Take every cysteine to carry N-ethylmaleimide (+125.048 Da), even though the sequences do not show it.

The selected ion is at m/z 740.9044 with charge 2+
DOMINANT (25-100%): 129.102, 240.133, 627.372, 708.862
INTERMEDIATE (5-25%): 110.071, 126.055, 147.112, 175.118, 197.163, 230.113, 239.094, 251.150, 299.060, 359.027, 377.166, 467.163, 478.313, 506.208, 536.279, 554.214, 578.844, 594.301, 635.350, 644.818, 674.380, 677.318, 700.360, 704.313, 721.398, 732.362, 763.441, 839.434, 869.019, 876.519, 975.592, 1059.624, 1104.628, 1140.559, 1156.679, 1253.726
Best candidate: KVLHGEVIVEKDD (prob. 99%)
Theoretical neutral mass: 1479.7933 Da; Explained intensity: 23%; Bond coverage: 7 of 12; Order taken from the database: K1-L3, G5-V7, K11-D12
Labelled peaks: 377.166 = y3; 506.208 = y4; 1140.559 = y10; 478.313 = b4; 763.441 = b7; 876.519 = b8; 975.592 = b9; 1104.628 = b10; 674.380 = b12++; 700.360 = y6-H2O; 110.071 = imm H

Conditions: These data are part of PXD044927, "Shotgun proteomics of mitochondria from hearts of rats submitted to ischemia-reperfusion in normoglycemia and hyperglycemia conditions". Origin (species): Rattus norvegicus. Conditions of this sample: material: cardiac mitochondria; treatment: ex vivo ischemia-reperfusion; medium: hyperglycemic Krebs-Henseleit buffer. The protease here was trypsin. Which instrument? Q Exactive HF.